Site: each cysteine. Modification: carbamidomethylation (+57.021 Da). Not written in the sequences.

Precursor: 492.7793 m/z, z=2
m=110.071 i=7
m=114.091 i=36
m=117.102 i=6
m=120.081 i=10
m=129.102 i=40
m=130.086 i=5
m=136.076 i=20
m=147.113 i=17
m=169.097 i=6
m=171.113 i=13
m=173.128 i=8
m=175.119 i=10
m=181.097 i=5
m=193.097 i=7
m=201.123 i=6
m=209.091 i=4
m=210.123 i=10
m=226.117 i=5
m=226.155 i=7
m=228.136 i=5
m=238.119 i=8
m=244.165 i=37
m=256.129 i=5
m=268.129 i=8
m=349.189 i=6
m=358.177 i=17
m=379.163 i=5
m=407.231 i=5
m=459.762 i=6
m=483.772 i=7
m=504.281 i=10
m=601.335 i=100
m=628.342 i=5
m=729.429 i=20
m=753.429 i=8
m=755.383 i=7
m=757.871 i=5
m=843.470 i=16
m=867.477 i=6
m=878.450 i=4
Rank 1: [Acetyl]-VNKPPYPK
Certainty: high
Other possibilities: none found
PTMs: acetylation on the N-terminus; Calculated mass: 983.5440 Da; Intensity explained: 69%; Residues the ladder does not order: none
Matched peaks: y1 = 147.113, y2 = 244.165, y3 = 407.231, y4 = 504.281, y5 = 601.335, y6 = 729.429, y7 = 843.470, b2 = 256.129, y1-18 = 129.102, y1-17 = 130.086, y2-18 = 226.155, b2-18 = 238.119, a1 = 114.091, a2 = 228.136, precursor-18^2+ = 483.772, internal PPY = 358.177, Imm-Y = 136.076

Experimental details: The sample was taken from Homo sapiens. Proteolysis was carried out with trypsin. Precursor fragmentation: HCD.